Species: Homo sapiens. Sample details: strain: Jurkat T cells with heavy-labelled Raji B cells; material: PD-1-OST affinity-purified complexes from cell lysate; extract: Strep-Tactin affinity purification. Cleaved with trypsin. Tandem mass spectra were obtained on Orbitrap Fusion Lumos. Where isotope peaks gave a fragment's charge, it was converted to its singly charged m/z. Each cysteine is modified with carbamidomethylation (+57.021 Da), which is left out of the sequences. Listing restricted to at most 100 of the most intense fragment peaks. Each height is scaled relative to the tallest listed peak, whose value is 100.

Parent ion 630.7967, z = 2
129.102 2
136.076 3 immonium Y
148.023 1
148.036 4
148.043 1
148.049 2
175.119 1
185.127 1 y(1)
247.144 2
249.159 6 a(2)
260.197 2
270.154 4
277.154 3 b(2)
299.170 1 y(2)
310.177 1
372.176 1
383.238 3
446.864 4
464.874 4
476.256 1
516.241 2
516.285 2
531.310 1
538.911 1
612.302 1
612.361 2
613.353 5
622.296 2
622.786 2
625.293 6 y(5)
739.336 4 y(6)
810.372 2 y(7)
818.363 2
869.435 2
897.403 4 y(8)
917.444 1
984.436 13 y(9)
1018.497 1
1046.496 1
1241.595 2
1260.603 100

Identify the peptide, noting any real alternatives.
YLSSANPNDNR[+10.0083] (high)

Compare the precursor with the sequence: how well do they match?
Theory gives m/z 630.7958; the error is then +1.5 ppm.